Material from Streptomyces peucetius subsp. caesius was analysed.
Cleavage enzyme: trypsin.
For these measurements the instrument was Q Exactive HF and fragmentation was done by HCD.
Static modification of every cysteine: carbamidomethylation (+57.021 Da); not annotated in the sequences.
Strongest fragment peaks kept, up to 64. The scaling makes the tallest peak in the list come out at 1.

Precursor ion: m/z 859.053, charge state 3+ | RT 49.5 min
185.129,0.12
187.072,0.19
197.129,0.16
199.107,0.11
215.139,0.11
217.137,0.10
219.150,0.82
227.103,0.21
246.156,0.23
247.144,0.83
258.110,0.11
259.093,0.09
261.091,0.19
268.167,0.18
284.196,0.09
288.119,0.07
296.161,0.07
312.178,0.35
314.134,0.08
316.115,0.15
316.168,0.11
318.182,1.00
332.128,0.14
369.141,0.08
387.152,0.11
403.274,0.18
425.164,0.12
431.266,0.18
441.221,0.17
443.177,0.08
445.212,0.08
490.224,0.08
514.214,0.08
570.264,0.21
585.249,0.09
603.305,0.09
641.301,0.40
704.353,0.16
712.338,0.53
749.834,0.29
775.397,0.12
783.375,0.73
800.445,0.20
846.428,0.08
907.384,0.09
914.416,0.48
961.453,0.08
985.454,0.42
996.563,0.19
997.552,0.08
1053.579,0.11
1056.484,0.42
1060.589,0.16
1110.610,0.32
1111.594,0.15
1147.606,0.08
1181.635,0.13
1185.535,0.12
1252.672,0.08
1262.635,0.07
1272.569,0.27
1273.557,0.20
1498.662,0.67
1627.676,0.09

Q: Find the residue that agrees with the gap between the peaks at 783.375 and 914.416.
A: The step is 131.041; methionine (M) has residue mass 131.040 and matches it.

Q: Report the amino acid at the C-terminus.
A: It is arginine (R).

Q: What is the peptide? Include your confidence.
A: FVALMEAGEEPESEAAMAAAEEHR (0.99)

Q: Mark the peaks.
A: 185.13 [internal AL]; 187.07 [internal GE]; 199.11 [internal EP-28]; 219.15 [a2]; 227.10 [internal EP]; 247.14 [b2]; 258.11 [internal EAG]; 259.09 [internal EE]; 261.09 [internal ME]; 284.20 [internal VAL]; 288.12 [internal SEA]; 312.18 [y2]; 314.13 [internal PES]; 316.12 [internal GEE]; 316.17 [internal ALM]; 318.18 [b3]; 332.13 [internal MEA]; 387.15 [internal EAGE]; 403.27 [a4]; 431.27 [b4]; 441.22 [y3]; 443.18 [internal EPES]; 445.21 [internal ALME]; 514.21 [internal PESEA]; 570.26 [y4]; 585.25 [internal PESEAA]; 641.30 [y5]; 712.34 [y6]; 749.83 [y14(2+)]; 783.38 [y7]; 907.38 [y17(2+)]; 914.42 [y8]; 985.45 [y9]; 1056.48 [y10]; 1185.54 [y11]; 1272.57 [y12]; 1498.66 [y14]

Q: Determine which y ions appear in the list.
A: y2, y3, y4, y5, y6, y7, y8, y9, y10, y11, y12, y14 and y17.